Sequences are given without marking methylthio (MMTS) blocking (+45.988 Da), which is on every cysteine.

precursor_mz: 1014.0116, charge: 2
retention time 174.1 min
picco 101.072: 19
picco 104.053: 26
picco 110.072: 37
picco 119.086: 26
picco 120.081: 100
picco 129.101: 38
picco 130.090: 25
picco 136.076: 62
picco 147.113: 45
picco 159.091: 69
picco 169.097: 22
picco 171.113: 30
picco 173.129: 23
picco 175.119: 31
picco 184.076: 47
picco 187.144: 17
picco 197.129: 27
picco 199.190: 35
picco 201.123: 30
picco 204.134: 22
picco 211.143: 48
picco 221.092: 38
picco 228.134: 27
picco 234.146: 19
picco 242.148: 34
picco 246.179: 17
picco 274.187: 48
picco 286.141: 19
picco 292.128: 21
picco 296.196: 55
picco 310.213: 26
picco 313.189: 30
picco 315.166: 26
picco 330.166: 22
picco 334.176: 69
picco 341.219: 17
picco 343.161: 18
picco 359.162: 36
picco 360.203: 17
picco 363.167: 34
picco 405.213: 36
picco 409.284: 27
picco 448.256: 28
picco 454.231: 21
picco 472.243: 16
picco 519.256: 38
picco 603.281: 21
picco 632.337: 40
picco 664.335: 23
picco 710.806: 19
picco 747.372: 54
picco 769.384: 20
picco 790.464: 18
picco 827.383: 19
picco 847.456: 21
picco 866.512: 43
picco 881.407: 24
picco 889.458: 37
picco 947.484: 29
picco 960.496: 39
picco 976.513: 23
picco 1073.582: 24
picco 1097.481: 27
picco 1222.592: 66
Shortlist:
  YGIAATDIFQTVDLWEGK 99%
Molecular formula: C94H139N21O29
Precursor error: +1.9 ppm
Source protein: Transgelin (TAGLN2, A0A8V1ALH2)
Location: 197-214
Precursor neutral mass: 2026.009 Da
Annotation:
picco 101.072: 19 "imm(Q)"
picco 104.053: 26 "unassigned"
picco 110.072: 37 "unassigned"
picco 119.086: 26 "unassigned"
picco 120.081: 100 "imm(F)"
picco 129.101: 38 "y1-18"
picco 130.090: 25 "unassigned"
picco 136.076: 62 "imm(Y)"
picco 147.113: 45 "y1"
picco 159.091: 69 "imm(W)"
picco 169.097: 22 "unassigned"
picco 171.113: 30 "unassigned"
picco 173.129: 23 "unassigned"
picco 175.119: 31 "unassigned"
picco 184.076: 47 "unassigned"
picco 187.144: 17 "unassigned"
picco 197.129: 27 "unassigned"
picco 199.190: 35 "unassigned"
picco 201.123: 30 "unassigned"
picco 204.134: 22 "y2"
picco 211.143: 48 "unassigned"
picco 221.092: 38 "b2"
picco 228.134: 27 "unassigned"
picco 234.146: 19 "unassigned"
picco 242.148: 34 "internal GIA"
picco 246.179: 17 "unassigned"
picco 274.187: 48 "unassigned"
picco 286.141: 19 "unassigned"
picco 292.128: 21 "unassigned"
picco 296.196: 55 "unassigned"
picco 310.213: 26 "unassigned"
picco 313.189: 30 "internal GIAA"
picco 315.166: 26 "y3-18"
picco 330.166: 22 "internal TDI"
picco 334.176: 69 "b3"
picco 341.219: 17 "unassigned"
picco 343.161: 18 "unassigned"
picco 359.162: 36 "unassigned"
picco 360.203: 17 "unassigned"
picco 363.167: 34 "unassigned"
picco 405.213: 36 "b4"
picco 409.284: 27 "unassigned"
picco 448.256: 28 "unassigned"
picco 454.231: 21 "unassigned"
picco 472.243: 16 "unassigned"
picco 519.256: 38 "y4"
picco 603.281: 21 "unassigned"
picco 632.337: 40 "y5"
picco 664.335: 23 "unassigned"
picco 710.806: 19 "unassigned"
picco 747.372: 54 "y6"
picco 769.384: 20 "unassigned"
picco 790.464: 18 "unassigned"
picco 827.383: 19 "unassigned"
picco 847.456: 21 "unassigned"
picco 866.512: 43 "unassigned"
picco 881.407: 24 "unassigned"
picco 889.458: 37 "unassigned"
picco 947.484: 29 "y8"
picco 960.496: 39 "unassigned"
picco 976.513: 23 "unassigned"
picco 1073.582: 24 "unassigned"
picco 1097.481: 27 "unassigned"
picco 1222.592: 66 "unassigned"

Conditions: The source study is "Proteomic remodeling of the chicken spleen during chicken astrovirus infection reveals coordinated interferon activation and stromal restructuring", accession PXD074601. The sample under study is from Gallus gallus. The study asks how chicken astrovirus infection, linked to white chick syndrome, changes the spleen proteome. Twenty-one-day-old specific-pathogen-free White Leghorn chickens were orally infected with the virus or given PBS, and spleens taken 4 days later were compared by label-free quantitative proteomics and integrated with earlier RNA-seq data. Sample details: strain: specific-pathogen-free White Leghorn; material: spleen; time: 4 days post-infection. The protease here was trypsin. Recorded on Q Exactive.